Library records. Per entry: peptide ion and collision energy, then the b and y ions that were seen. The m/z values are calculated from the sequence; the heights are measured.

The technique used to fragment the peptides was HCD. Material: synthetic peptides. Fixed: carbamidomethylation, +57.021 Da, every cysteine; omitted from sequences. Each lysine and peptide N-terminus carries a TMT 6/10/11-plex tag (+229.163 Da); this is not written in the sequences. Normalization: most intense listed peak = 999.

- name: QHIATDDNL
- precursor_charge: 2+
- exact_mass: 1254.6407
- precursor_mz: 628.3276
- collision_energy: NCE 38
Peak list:
[132.102,20] "y1"
[246.145,30] "y2"
[340.208,320] "b4²⁺"
[358.229,190] "b1"
[390.732,90] "b5²⁺"
[448.245,140] "b6²⁺"
[495.288,999] "b2"
[505.759,290] "b7²⁺"
[562.780,50] "b8²⁺"
[608.372,440] "b3"
[679.409,240] "b4"
[780.457,40] "b5"
[895.484,50] "b6"
[1010.510,60] "b7"
[1124.553,10] "b8"
END

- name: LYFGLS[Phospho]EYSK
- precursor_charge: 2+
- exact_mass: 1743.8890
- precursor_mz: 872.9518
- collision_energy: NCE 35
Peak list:
[343.254,819] "b1"
[376.276,739] "y1"
[463.308,340] "y2"
[506.318,719] "b2"
[626.371,250] "y3"
[653.386,360] "b3"
[710.407,340] "b4"
[823.492,999] "b5"
END

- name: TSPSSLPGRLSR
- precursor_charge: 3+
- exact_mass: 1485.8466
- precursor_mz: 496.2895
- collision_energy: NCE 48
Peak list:
[175.119,430] "y1"
[262.151,90] "y2"
[294.682,10] "y5²⁺"
[331.218,310] "b1"
[343.209,180] "y6²⁺"
[375.235,150] "y3"
[399.751,20] "y7²⁺"
[418.250,999] "b2"
[443.267,30] "y8²⁺"
[486.783,30] "y9²⁺"
[515.303,20] "b3"
[531.336,10] "y4"
[535.309,150] "y10²⁺"
[556.817,20] "b9²⁺"
[578.825,60] "y11²⁺"
[588.358,20] "y5"
[602.335,340] "b4"
[613.359,10] "b10²⁺"
[656.875,20] "b11²⁺"
[685.410,110] "y6"
[689.367,270] "b5"
[802.451,30] "b6"
[885.526,10] "y8"
[956.525,40] "b8"
[972.559,10] "y9"
[1069.611,10] "y10"
END

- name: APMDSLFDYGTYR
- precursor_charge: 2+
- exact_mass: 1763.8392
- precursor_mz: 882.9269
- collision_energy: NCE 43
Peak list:
[175.119,440] "y1"
[301.207,629] "b1"
[338.182,110] "y2"
[398.260,50] "b2"
[439.230,20] "y3"
[461.209,50] "y7²⁺"
[496.251,110] "y4"
[529.301,60] "b3"
[644.328,310] "b4"
[659.315,999] "y5"
[731.360,190] "b5"
[774.342,50] "y6"
[844.444,100] "b6"
[921.410,50] "y7"
[991.512,30] "b7"
[1034.494,40] "y8"
[1106.539,90] "b8"
[1121.526,220] "y9"
[1236.553,30] "y10"
[1367.594,20] "y11"
[1464.646,80] "y12"
END

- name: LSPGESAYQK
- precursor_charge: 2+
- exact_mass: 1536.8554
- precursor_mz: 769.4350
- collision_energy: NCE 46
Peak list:
[343.254,999] "b1"
[376.276,509] "y1"
[430.286,619] "b2"
[504.334,310] "y2"
[527.339,10] "b3"
[584.361,100] "b4"
[667.398,230] "y3"
[713.403,220] "b5"
[738.435,100] "y4"
[800.435,180] "b6"
[825.467,100] "y5"
[871.472,80] "b7"
[954.509,30] "y6"
[1011.531,40] "y7"
[1034.536,20] "b8"
[1108.584,60] "y8"
[1162.594,10] "b9"
[1195.616,30] "y9"
END

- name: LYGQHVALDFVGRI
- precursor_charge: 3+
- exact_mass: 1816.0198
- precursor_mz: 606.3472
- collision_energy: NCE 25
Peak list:
[345.224,50] "y3"
[410.240,20] "y7²⁺"
[414.732,999] "b5²⁺"
[444.293,50] "y4"
[464.266,709] "b6²⁺"
[499.785,450] "b7²⁺"
[506.318,20] "b2"
[556.327,140] "b8²⁺"
[563.822,70] "y10²⁺"
[591.361,140] "y5"
[613.840,190] "b9²⁺"
[687.374,50] "b10²⁺"
[691.398,320] "b4"
[706.388,210] "y6"
[819.472,210] "y7"
[828.457,70] "b5"
[890.509,569] "y8"
[989.578,110] "y9"
END

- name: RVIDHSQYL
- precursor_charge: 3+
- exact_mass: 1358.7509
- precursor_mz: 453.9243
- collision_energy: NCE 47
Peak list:
[132.102,40] "y1"
[193.639,60] "b1²⁺"
[243.174,30] "b2²⁺"
[295.165,10] "y2"
[299.716,40] "b3²⁺"
[357.229,999] "b4²⁺"
[386.271,50] "b1"
[425.758,100] "b5²⁺"
[469.274,10] "b6²⁺"
[485.340,20] "b2"
[598.424,30] "b3"
[713.451,70] "b4"
END

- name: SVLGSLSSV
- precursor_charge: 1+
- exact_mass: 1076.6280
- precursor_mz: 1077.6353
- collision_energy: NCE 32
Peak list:
[205.118,20] "y2"
[292.150,20] "y3"
[317.202,450] "b1"
[416.271,999] "b2"
[529.355,909] "b3"
[549.288,10] "y6"
[586.376,549] "b4"
[662.372,40] "y7"
[673.408,969] "b5"
[761.440,20] "y8"
[786.492,609] "b6"
[873.524,500] "b7"
[960.556,190] "b8"
END

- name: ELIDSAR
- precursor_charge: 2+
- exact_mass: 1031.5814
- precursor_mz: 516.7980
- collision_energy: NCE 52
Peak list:
[175.119,999] "y1"
[246.156,90] "y2"
[333.188,649] "y3"
[359.213,729] "b1"
[448.215,40] "y4"
[472.297,509] "b2"
[561.299,30] "y5"
[585.381,110] "b3"
[674.383,70] "y6"
[700.408,240] "b4"
[787.440,20] "b5"
END

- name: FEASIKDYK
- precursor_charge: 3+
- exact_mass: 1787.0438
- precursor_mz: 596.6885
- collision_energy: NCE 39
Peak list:
[376.276,282] "y1"
[377.239,304] "b1"
[506.281,369] "b2"
[539.339,999] "y2"
[562.858,87] "y5²⁺"
[567.850,130] "b6²⁺"
[577.318,174] "b3"
[606.374,195] "y6²⁺"
[625.363,717] "b7²⁺"
[641.892,304] "y7²⁺"
[654.366,217] "y3"
[664.350,239] "b4"
[706.414,239] "y8²⁺"
[777.434,87] "b5"
[1011.624,43] "y4"
END